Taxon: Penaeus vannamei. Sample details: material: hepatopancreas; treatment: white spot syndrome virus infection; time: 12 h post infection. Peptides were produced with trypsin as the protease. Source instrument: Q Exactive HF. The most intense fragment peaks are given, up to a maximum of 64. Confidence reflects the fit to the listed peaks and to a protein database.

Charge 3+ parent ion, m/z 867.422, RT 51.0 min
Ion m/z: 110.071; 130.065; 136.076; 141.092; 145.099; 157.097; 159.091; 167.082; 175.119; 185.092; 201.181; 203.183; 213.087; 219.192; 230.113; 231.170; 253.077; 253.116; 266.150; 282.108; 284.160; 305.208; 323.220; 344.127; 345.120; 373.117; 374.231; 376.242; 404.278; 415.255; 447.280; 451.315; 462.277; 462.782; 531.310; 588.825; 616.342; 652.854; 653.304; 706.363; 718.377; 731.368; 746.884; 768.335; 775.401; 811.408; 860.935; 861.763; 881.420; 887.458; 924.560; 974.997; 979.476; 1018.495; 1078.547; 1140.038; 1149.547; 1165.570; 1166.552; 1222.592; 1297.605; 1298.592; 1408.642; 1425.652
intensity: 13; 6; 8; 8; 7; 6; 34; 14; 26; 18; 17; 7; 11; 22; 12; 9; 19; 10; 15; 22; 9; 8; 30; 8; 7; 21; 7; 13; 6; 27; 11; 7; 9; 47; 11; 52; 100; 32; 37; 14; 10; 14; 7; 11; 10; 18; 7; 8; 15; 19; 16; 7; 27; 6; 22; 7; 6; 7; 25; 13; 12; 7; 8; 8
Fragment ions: 175.119 y1 +R | 653.304 y5 | 768.335 y6 +D | 881.420 y7 +L | 1166.552 y10 +GEV | 1425.652 y12 +QM | 110.071 immonium H
Shortlist:
  (itraq8)-FRSLDHDQMGEVLDAMFER: strong
Modified residues: an iTRAQ 8-plex tag on the N-terminus; Molecular formula: C105[13C]7H174N31[15N]O35S2; Calculated monoisotopic mass: 2599.2466 Da; Explained intensity: 13%; Bond coverage: 6 of 18; Protein: cAMP-dependent protein kinase type II regulatory subunit (C7M84_015399, A0A3R7Q288); Residues: 78-96; Precursor neutral mass: 2599.244 Da; Residues whose order the peaks leave open: F1-D7, Q8-M9, G10-V12, A15-E18